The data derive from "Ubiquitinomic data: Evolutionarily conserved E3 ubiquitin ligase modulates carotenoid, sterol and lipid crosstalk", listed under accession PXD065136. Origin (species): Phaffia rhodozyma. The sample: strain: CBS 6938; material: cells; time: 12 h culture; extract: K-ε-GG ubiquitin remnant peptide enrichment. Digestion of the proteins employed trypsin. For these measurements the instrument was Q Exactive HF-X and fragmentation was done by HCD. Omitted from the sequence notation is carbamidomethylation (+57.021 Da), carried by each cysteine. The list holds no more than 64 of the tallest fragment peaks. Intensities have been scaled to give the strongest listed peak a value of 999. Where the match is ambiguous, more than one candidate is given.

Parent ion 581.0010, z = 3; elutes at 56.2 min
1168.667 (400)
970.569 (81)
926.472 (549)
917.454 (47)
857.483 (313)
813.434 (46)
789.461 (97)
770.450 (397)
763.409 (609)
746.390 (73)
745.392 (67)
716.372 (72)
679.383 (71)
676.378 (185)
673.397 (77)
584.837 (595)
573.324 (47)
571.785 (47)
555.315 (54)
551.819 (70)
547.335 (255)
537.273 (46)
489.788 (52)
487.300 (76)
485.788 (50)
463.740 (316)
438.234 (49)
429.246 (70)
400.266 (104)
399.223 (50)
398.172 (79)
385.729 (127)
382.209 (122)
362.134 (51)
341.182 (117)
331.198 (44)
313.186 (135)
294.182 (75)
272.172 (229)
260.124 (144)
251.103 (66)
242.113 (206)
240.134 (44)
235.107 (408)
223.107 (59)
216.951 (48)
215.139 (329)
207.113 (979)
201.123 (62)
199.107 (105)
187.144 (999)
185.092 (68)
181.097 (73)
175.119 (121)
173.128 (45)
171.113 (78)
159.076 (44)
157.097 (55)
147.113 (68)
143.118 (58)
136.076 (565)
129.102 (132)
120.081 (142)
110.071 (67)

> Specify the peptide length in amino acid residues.
Residue count: 17.

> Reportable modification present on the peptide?
Modifications to report: none.

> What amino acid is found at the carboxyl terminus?
Arginine [R].

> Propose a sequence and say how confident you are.
TLTGTVPTISPSVSKPR
Match probability: 0.99
Next best: nothing close

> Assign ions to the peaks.
175.119 y1+, 187.144 a2+, 215.139 b2+, 242.113 TGT-H2O internal, 260.124 TGT internal, 272.172 y2+, 313.186 SKP internal, 385.729 y7++, 399.223 TVPT internal, 400.266 y3+, 429.246 y8++, 485.788 y9++, 487.300 y4+, 555.315 b6-H2O+, 573.324 b6+, 584.837 y11++, 673.397 y6+, 676.378 y13-NH3++, 770.450 y7+, 857.483 y8+, 970.569 y9+, 1168.667 y11+

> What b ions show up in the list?
b2 and b6.

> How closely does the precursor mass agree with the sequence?
The deviation from the calculated m/z of 581.0000 is +1.7 ppm.